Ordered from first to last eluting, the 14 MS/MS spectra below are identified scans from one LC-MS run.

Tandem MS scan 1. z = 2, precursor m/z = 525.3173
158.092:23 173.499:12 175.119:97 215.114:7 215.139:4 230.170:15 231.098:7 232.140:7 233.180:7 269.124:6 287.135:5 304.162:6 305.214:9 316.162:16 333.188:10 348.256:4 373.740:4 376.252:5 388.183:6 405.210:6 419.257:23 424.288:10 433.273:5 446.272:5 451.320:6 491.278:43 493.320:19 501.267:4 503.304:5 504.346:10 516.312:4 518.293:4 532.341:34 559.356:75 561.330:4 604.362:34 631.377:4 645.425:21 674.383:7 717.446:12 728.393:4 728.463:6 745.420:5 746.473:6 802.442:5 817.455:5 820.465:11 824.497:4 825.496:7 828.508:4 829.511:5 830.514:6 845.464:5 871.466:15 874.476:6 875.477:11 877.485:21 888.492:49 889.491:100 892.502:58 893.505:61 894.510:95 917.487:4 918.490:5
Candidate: [TMTpro]-ADIITGR
How sure: 0.99
PTMs: a TMTpro tag on the N-terminus
Monoisotopic mass: 1048.6201 Da
Organism: Rattus norvegicus
Precursor neutral mass: 1048.620 Da
Fragment ions:
  158.092 y1-17
  175.119 y1
  215.114 y2-17
  232.140 y2
  305.214 tag ion
  316.162 y3-17
  333.188 y3
  348.256 a1
  376.252 b1
  446.272 y4
  491.278 b2
  516.312 precursor-18^2+
  559.356 y5
  604.362 b3
  674.383 y6
  717.446 b4

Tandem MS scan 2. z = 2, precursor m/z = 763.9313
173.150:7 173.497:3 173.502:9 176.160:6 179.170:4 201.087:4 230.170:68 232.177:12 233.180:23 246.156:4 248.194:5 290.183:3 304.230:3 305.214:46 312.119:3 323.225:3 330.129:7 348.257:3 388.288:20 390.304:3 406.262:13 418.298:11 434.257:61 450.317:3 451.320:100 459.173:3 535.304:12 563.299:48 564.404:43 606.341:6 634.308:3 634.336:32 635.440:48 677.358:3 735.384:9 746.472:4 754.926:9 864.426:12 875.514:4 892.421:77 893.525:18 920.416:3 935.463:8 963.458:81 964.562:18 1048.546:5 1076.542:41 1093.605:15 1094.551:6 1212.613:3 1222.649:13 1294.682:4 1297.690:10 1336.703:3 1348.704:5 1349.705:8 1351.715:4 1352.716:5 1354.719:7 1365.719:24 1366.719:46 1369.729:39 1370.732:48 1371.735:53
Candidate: [TMTpro]-EEAEEALK[TMTpro]
How sure: 0.95
PTMs: a TMTpro tag on the N-terminus and a TMTpro tag on K8
Monoisotopic mass: 1525.8485 Da
Organism: Rattus norvegicus
Precursor neutral mass: 1525.848 Da
Fragment ions:
  201.087 internal EA
  305.214 tag ion
  312.119 internal EAE-18
  330.129 internal EAE
  406.262 a1
  434.257 b1
  451.320 y1
  459.173 internal EAEE
  535.304 a2
  563.299 b2
  564.404 y2
  606.341 a3
  634.336 b3
  635.440 y3
  746.472 y4-18
  754.926 precursor-18^2+
  864.426 a5
  875.514 y5-18
  892.421 b5
  893.525 y5
  935.463 a6
  963.458 b6
  964.562 y6
  1048.546 a7
  1076.542 b7
  1093.605 y7

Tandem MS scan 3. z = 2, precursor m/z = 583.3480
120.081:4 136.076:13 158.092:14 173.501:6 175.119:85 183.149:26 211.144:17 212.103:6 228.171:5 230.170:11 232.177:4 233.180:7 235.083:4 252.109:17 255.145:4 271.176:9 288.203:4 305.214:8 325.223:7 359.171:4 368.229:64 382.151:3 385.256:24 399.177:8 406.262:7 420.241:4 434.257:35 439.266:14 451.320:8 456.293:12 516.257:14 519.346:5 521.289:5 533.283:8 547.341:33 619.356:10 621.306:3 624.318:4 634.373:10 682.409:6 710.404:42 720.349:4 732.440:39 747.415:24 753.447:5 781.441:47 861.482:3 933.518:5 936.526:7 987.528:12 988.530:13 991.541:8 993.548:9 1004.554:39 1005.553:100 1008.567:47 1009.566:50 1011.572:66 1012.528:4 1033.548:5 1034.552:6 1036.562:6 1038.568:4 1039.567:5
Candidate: [TMTpro]-EIYAPIR
How sure: 0.99
PTMs: a TMTpro tag on the N-terminus
Monoisotopic mass: 1164.6827 Da
Organism: Rattus norvegicus
Precursor neutral mass: 1164.681 Da
Fragment ions:
  136.076 imm(Y)
  158.092 y1-17
  175.119 y1
  183.149 internal PI-28
  211.144 internal PI
  271.176 y2-17
  288.203 y2
  305.214 tag ion
  368.229 y3-17
  385.256 y3
  406.262 a1
  434.257 b1
  439.266 y4-17
  456.293 y4
  519.346 a2
  547.341 b2
  619.356 y5
  682.409 a3
  710.404 b3
  732.440 y6
  753.447 a4
  781.441 b4

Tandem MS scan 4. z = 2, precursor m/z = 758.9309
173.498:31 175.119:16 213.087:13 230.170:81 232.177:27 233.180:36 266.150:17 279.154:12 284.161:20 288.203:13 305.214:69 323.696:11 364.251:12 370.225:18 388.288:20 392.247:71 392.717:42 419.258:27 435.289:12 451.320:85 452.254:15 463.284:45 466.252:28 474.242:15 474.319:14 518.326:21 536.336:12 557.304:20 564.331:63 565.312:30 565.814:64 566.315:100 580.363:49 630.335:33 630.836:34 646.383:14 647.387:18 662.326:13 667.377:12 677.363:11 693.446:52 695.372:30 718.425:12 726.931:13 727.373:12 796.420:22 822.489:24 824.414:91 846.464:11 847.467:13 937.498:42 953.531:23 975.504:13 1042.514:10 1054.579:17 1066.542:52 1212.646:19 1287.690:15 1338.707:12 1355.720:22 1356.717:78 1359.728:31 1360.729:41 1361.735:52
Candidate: [TMTpro]-SATMELEK[TMTpro]
How sure: 0.99
PTMs: a TMTpro tag on the N-terminus and a TMTpro tag on K8
Monoisotopic mass: 1515.8464 Da
Organism: Rattus norvegicus
Precursor neutral mass: 1515.847 Da
Fragment ions:
  305.214 tag ion
  364.251 a1
  392.247 b1
  435.289 a2
  451.320 y1
  463.284 b2
  536.336 a3
  564.331 b3
  580.363 y2
  667.377 a4
  677.363 b4-18
  693.446 y3
  695.372 b4
  796.420 a5
  822.489 y4
  824.414 b5
  937.498 b6
  953.531 y5
  1054.579 y6
  1066.542 b7

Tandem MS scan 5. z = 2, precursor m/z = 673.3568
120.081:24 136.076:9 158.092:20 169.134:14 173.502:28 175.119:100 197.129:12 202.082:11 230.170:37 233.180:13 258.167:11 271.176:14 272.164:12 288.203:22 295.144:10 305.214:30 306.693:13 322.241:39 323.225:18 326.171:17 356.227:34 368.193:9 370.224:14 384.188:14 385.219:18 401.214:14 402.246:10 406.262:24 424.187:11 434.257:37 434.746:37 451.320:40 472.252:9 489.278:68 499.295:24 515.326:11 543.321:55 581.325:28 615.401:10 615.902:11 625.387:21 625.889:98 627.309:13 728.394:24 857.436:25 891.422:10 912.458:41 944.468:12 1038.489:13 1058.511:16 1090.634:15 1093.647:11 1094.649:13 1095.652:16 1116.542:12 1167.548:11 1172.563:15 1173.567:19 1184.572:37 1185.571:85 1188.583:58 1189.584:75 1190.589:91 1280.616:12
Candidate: [TMTpro]-EFFESNIR
How sure: 0.99
PTMs: a TMTpro tag on the N-terminus
Monoisotopic mass: 1344.6999 Da
Organism: Rattus norvegicus
Precursor neutral mass: 1344.699 Da
Fragment ions:
  120.081 imm(F)
  158.092 y1-17
  175.119 y1
  271.176 y2-17
  288.203 y2
  305.214 tag ion
  385.219 y3-17
  402.246 y3
  406.262 a1
  424.187 internal FFE
  434.257 b1
  472.252 y4-17
  489.278 y4
  581.325 b2
  728.394 b3
  857.436 b4
  912.458 y7
  944.468 b5
  1058.511 b6

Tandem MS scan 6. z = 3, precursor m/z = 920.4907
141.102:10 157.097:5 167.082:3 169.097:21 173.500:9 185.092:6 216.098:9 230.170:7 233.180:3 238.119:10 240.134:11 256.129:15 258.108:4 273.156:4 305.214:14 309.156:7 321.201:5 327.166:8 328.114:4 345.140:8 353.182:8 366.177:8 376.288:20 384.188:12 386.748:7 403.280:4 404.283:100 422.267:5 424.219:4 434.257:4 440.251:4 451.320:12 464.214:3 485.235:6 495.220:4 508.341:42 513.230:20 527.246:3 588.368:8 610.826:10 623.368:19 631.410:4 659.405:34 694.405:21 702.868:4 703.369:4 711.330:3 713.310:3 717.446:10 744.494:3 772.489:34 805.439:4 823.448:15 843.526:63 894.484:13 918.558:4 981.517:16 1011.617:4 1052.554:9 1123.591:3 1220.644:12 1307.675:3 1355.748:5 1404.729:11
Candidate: [TMTpro]-VPSALAPASQEPSPAASAEADGK[TMTpro]
How sure: 0.99
PTMs: a TMTpro tag on the N-terminus and a TMTpro tag on K23
Monoisotopic mass: 2758.4634 Da
Organism: Rattus norvegicus
Precursor neutral mass: 2758.450 Da
Fragment ions:
  141.102 internal AP-28
  157.097 internal PS-28
  167.082 internal PS-18
  169.097 internal AP
  185.092 internal PS
  216.098 internal SQ
  238.119 internal PSA-18
  240.134 internal APA
  256.129 internal PSA
  258.108 internal QE
  305.214 tag ion
  327.166 internal APAS
  345.140 internal SQE
  353.182 internal PSPA
  376.288 a1
  384.188 internal PASQ
  404.283 b1
  424.219 internal PSPAA
  440.251 internal PSALA
  451.320 y1
  508.341 y2
  513.230 internal PASQE
  527.246 internal PAASAE
  588.368 b3
  610.826 y10^2+
  623.368 y3
  631.410 a4
  659.405 b4
  694.405 y4
  702.868 y12^2+
  703.369 y12^2+ iso1
  744.494 a5
  772.489 b5
  805.439 y5-18
  823.448 y5
  843.526 b6
  894.484 y6
  981.517 y7
  1011.617 b8
  1052.554 y8
  1123.591 y9
  1220.644 y10
  1307.675 y11
  1355.748 b11
  1404.729 y12

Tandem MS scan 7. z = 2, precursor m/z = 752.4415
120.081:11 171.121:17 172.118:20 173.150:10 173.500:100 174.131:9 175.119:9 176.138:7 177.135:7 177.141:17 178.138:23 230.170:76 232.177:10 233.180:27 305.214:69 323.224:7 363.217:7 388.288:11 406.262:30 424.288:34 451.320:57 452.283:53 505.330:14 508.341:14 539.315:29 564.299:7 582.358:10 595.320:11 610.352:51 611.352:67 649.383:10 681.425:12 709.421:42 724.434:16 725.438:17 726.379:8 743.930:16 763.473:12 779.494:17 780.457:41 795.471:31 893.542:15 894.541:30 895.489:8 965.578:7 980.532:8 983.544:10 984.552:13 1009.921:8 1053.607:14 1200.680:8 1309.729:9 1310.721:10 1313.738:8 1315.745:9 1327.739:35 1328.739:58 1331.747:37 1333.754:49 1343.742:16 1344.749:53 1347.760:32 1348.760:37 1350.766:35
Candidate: [TMTpro]-FSAVALC[Carbamidomethyl]K[TMTpro]
How sure: 0.90
PTMs: a TMTpro tag on the N-terminus, carbamidomethylation on C7 and a TMTpro tag on K8
Monoisotopic mass: 1502.8776 Da
Organism: Rattus norvegicus
Precursor neutral mass: 1502.868 Da
Fragment ions:
  120.081 imm(F)
  305.214 tag ion
  424.288 a1
  451.320 y1
  452.283 b1
  539.315 b2
  582.358 a3
  610.352 b3
  611.352 y2
  681.425 a4
  709.421 b4
  724.434 y3
  743.930 precursor-17^2+
  780.457 b5
  795.471 y4
  893.542 b6
  894.541 y5
  965.578 y6

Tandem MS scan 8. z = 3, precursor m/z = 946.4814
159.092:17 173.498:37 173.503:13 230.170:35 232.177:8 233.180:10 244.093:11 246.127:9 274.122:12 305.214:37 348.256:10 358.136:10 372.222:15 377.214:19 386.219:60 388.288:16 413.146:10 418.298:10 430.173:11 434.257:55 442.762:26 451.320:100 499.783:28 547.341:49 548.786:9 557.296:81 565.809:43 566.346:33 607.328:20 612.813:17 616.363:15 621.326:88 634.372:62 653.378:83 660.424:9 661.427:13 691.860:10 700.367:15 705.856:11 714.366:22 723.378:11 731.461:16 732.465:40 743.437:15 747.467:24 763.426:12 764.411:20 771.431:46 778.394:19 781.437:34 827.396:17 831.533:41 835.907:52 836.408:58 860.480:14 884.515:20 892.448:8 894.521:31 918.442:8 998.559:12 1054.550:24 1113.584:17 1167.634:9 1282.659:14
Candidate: [TMTpro]-EISHLNDQWQDLC[Carbamidomethyl]LQSDK[TMTpro]
How sure: 0.99
PTMs: a TMTpro tag on the N-terminus, carbamidomethylation on C13 and a TMTpro tag on K18
Monoisotopic mass: 2836.4311 Da
Organism: Rattus norvegicus
Precursor neutral mass: 2836.422 Da
Fragment ions:
  159.092 imm(W)
  244.093 internal DQ
  246.127 internal LC[Carbamidomethyl]-28
  274.122 internal LC[Carbamidomethyl]
  305.214 tag ion
  358.136 internal NDQ
  377.214 b4-18^2+
  386.219 b4^2+
  430.173 internal DQW
  434.257 b1
  442.762 b5^2+
  451.320 y1
  499.783 b6^2+
  547.341 b2
  548.786 b7-17^2+
  557.296 b7^2+
  566.346 y2
  612.813 b8-17^2+
  616.363 b3-18
  621.326 b8^2+
  634.372 b3
  653.378 y3
  714.366 b9^2+
  743.437 a4
  763.426 y4-18
  764.411 y4-17
  771.431 b4
  778.394 b10^2+
  781.437 y4
  827.396 b11-17^2+
  835.907 b11^2+
  836.408 b11^2+ iso1
  884.515 b5
  892.448 b12^2+
  894.521 y5
  998.559 b6
  1054.550 y6
  1113.584 b7
  1167.634 y7
  1282.659 y8

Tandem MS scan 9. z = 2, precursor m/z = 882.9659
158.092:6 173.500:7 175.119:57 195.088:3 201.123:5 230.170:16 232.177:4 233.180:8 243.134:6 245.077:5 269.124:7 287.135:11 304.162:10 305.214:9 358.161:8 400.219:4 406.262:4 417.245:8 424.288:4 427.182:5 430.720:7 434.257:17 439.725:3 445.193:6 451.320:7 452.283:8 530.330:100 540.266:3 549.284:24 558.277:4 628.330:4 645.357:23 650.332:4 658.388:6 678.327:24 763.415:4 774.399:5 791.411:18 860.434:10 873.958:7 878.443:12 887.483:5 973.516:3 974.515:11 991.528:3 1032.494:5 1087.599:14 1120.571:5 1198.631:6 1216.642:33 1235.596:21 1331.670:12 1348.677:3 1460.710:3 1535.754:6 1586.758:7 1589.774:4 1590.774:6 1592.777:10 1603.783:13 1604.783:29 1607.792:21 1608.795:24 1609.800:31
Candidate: [TMTpro]-EDEISLEDLIER
How sure: 0.99
PTMs: a TMTpro tag on the N-terminus
Monoisotopic mass: 1763.9114 Da
Organism: Rattus norvegicus
Precursor neutral mass: 1763.917 Da
Fragment ions:
  158.092 y1-17
  175.119 y1
  201.123 internal IS
  243.134 internal EI
  245.077 internal DE
  287.135 y2-17
  304.162 y2
  305.214 tag ion
  358.161 internal DEI
  400.219 y3-17
  406.262 a1
  417.245 y3
  434.257 b1
  445.193 internal DEIS
  530.330 y4
  549.284 b2
  628.330 y5-17
  645.357 y5
  650.332 a3
  678.327 b3
  763.415 a4
  774.399 y6
  791.411 b4
  860.434 b5-18
  873.958 precursor-18^2+
  878.443 b5
  887.483 y7
  973.516 b6-18
  974.515 y8
  991.528 b6
  1087.599 y9
  1120.571 b7
  1198.631 y10-18
  1216.642 y10
  1235.596 b8
  1331.670 y11
  1348.677 b9

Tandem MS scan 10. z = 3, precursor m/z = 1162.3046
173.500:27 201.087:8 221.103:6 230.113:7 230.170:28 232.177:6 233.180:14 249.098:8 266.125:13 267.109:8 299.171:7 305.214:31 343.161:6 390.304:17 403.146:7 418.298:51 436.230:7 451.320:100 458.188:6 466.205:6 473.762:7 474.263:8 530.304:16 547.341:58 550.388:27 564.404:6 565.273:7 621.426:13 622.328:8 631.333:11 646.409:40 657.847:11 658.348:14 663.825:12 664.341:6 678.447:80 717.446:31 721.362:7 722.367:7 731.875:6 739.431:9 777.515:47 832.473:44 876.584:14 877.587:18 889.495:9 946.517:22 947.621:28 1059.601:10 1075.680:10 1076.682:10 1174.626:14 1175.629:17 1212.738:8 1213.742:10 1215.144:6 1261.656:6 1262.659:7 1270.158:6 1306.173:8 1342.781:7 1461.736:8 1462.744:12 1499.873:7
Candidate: [TMTpro]-LEVADGGLDSAELATQLGVEHQAVVGAVK[TMTpro]
How sure: 0.99
PTMs: a TMTpro tag on the N-terminus and a TMTpro tag on K29
Monoisotopic mass: 3483.9070 Da
Precursor neutral mass: 3483.892 Da
Fragment ions:
  201.087 internal AE
  230.113 internal TQ
  249.098 internal EH-18
  266.125 internal HQ
  267.109 internal EH
  299.171 internal QLG
  305.214 tag ion
  343.161 internal VADG
  390.304 a1
  403.146 internal DSAE
  418.298 b1
  436.230 internal HQAV
  451.320 y1
  466.205 internal EHQA
  547.341 b2
  550.388 y2
  621.426 y3
  646.409 b3
  678.447 y4
  717.446 b4
  777.515 y5
  832.473 b5
  876.584 y6
  889.495 b6
  946.517 b7
  947.621 y7
  1059.601 b8
  1075.680 y8
  1076.682 y8 iso1
  1174.626 b9
  1175.629 b9 iso1
  1212.738 y9
  1213.742 y9 iso1
  1261.656 b10
  1262.659 b10 iso1
  1461.736 b12
  1462.744 b12 iso1

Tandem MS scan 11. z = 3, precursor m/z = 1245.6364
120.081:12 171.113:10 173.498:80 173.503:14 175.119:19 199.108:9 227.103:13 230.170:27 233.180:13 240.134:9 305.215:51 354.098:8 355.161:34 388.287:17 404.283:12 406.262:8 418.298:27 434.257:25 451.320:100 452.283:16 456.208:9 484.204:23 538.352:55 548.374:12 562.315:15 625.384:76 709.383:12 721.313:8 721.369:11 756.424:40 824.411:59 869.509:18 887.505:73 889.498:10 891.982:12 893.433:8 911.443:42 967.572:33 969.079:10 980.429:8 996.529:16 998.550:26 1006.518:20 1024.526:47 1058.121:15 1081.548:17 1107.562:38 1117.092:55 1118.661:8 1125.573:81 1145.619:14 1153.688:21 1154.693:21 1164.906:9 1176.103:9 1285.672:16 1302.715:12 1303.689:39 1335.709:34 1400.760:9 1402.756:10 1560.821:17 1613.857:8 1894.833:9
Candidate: [TMTpro]-EQFDSLTPLPEQEGPTTGTVGTFELMSSK[TMTpro]
How sure: 0.99
PTMs: a TMTpro tag on the N-terminus and a TMTpro tag on K29
Monoisotopic mass: 3733.8894 Da
Organism: Rattus norvegicus
Precursor neutral mass: 3733.887 Da
Fragment ions:
  120.081 imm(F)
  171.113 internal TP-28
  199.108 internal TP
  227.103 internal PE
  305.215 tag ion
  355.161 internal PEQ
  406.262 a1
  434.257 b1
  451.320 y1
  484.204 internal PEQE
  538.352 y2
  562.315 b2
  625.384 y3
  709.383 b3
  756.424 y4
  824.411 b4
  869.509 y5
  893.433 b5-18
  911.443 b5
  996.529 a6
  998.550 y6
  1006.518 b6-18
  1024.526 b6
  1107.562 b7-18
  1125.573 b7
  1145.619 y7
  1285.672 y9-18
  1303.689 y9
  1335.709 b9
  1402.756 y10
  1560.821 y12

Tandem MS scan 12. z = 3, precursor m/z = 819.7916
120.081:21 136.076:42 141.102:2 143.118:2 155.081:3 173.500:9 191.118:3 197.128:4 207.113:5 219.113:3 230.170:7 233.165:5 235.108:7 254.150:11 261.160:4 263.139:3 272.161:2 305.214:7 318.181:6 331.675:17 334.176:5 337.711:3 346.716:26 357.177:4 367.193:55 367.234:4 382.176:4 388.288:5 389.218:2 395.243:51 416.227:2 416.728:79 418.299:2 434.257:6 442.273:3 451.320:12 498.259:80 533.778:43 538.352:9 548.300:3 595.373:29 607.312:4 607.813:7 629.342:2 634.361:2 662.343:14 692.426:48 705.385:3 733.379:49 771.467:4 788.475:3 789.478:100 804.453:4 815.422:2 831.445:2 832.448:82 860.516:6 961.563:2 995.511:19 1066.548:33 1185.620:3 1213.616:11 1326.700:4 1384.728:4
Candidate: [TMTpro]-ENNAVYAFLGLTAPPGSK[TMTpro]
How sure: 0.99
PTMs: a TMTpro tag on the N-terminus and a TMTpro tag on K18
Monoisotopic mass: 2456.3561 Da
Precursor neutral mass: 2456.353 Da
Fragment ions:
  120.081 imm(F)
  136.076 imm(Y)
  155.081 internal PG
  191.118 internal AF-28
  207.113 internal YA-28
  219.113 internal AF
  233.165 internal FL-28
  235.108 internal YA
  254.150 internal GLT-18
  261.160 internal FL
  263.139 internal VY
  272.161 internal GLT
  305.214 tag ion
  318.181 internal FLG
  334.176 internal AVY
  337.711 y4-18^2+
  346.716 y4^2+
  382.176 internal YAF
  389.218 internal AFLG
  395.243 y5^2+
  434.257 b1
  451.320 y1
  538.352 y2
  548.300 b2
  595.373 y3
  662.343 b3
  692.426 y4
  705.385 a4
  733.379 b4
  771.467 y5-18
  789.478 y5
  804.453 y13-18^2+
  815.422 b5-17
  832.448 b5
  860.516 y6
  961.563 y7
  995.511 b6
  1066.548 b7
  1185.620 a8
  1213.616 b8
  1326.700 b9

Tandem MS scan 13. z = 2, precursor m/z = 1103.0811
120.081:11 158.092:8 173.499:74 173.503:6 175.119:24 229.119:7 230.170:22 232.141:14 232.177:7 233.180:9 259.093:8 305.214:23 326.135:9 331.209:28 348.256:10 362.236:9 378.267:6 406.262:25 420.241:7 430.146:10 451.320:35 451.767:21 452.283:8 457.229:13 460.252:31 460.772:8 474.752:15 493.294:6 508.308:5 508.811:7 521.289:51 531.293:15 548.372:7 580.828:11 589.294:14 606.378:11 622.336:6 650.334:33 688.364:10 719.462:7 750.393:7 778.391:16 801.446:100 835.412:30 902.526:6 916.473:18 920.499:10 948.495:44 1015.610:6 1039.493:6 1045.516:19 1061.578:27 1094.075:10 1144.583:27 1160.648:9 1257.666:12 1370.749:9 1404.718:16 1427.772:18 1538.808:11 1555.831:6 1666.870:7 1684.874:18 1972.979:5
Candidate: [TMTpro]-TDEQGLIVEDLVEEVGR
How sure: 0.99
PTMs: a TMTpro tag on the N-terminus
Monoisotopic mass: 2204.1497 Da
Organism: Rattus norvegicus
Precursor neutral mass: 2204.148 Da
Fragment ions:
  158.092 y1-17
  175.119 y1
  229.119 internal VE
  232.141 y2
  259.093 internal EE
  305.214 tag ion
  331.209 y3
  378.267 a1
  406.262 b1
  457.229 internal IVED
  460.252 y4
  493.294 a2
  521.289 b2
  589.294 y5
  622.336 a3
  650.334 b3
  688.364 y6
  750.393 a4
  778.391 b4
  801.446 y7
  835.412 b5
  916.473 y8
  920.499 a6
  948.495 b6
  1045.516 y9
  1061.578 b7
  1094.075 precursor-18^2+
  1144.583 y10
  1160.648 b8
  1257.666 y11
  1370.749 y12
  1404.718 b10
  1427.772 y13
  1538.808 y14-17
  1555.831 y14
  1666.870 y15-18
  1684.874 y15

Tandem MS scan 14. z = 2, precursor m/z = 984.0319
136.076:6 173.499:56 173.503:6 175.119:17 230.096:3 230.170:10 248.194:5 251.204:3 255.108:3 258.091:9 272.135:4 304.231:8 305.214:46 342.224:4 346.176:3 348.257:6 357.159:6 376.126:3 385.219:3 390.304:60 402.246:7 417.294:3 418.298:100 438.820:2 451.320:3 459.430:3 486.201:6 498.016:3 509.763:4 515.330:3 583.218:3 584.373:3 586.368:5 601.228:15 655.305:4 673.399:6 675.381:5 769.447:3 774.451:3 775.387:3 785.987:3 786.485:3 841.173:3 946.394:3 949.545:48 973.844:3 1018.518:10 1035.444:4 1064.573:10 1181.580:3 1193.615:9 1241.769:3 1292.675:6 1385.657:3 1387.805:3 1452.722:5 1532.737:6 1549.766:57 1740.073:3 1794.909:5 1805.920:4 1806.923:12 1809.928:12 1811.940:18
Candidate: [TMTpro]-LPC[Carbamidomethyl]VEDYLSAILNR
How sure: 0.99
PTMs: a TMTpro tag on the N-terminus and carbamidomethylation on C3
Monoisotopic mass: 1966.0518 Da
Organism: Rattus norvegicus
Precursor neutral mass: 1966.049 Da
Fragment ions:
  136.076 imm(Y)
  175.119 y1
  230.096 internal PC[Carbamidomethyl]-28
  258.091 internal PC[Carbamidomethyl]
  272.135 y2-17
  305.214 tag ion
  357.159 internal PC[Carbamidomethyl]V
  385.219 y3-17
  390.304 a1
  402.246 y3
  418.298 b1
  486.201 internal PC[Carbamidomethyl]VE
  515.330 y4
  586.368 y5
  601.228 internal PC[Carbamidomethyl]VED
  673.399 y6
  675.381 b3
  774.451 b4
  775.387 y13^2+
  786.485 y7
  949.545 y8
  1018.518 b6
  1064.573 y9
  1181.580 b7
  1193.615 y10
  1292.675 y11
  1532.737 y13-17
  1549.766 y13

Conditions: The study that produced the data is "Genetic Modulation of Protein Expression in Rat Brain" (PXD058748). The sample was prepared from Rattus norvegicus. Sample conditions: material: whole brain. The protease used was trypsin. Acquired on Orbitrap Fusion with HCD.